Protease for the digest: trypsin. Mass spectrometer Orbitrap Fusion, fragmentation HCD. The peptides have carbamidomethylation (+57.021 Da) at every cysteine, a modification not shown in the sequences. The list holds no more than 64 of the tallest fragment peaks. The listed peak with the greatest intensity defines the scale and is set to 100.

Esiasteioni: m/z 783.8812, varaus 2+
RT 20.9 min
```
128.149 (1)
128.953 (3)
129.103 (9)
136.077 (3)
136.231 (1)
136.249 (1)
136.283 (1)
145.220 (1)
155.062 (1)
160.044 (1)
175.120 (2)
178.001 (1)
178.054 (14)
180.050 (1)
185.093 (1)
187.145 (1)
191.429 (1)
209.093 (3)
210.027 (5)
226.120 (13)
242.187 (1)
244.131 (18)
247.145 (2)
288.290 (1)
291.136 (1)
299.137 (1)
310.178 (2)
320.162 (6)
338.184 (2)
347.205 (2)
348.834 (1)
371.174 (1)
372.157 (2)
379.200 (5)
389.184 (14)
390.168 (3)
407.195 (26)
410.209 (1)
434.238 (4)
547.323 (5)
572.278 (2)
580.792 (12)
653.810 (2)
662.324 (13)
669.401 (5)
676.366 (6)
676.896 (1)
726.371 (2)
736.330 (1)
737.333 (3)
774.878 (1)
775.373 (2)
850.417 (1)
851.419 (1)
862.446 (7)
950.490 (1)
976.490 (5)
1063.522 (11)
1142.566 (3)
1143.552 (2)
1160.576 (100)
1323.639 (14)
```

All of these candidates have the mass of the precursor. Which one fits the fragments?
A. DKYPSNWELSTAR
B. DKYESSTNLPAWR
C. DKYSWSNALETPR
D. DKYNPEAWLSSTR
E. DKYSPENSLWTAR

The answer is A.

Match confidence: secure, 99%
Peaks accounted for: y1 +R (175.120), y3 +TA (347.205), y4 +S (434.238), y5 +L (547.323), y6 +E (676.366), y7 +W (862.446), y8 +N (976.490), y9 +S (1063.522), y10 +P (1160.576), y10++ (580.792), y11 +Y (1323.639), y11++ (662.324), y12++ +K (726.371), b2 +DK (244.131), b3 +Y (407.195), y10-H2O (1142.566), y10-NH3 (1143.552), y10-NH3++ (572.278), y11-NH3++ (653.810), b2-H2O (226.120), b3-H2O (389.184), b3-NH3 (390.168), a3 (379.200), precursor-H2O++ (774.878), precursor-NH3++ (775.373), internal PS (185.093), internal PSN (299.137), imm. Y (136.077)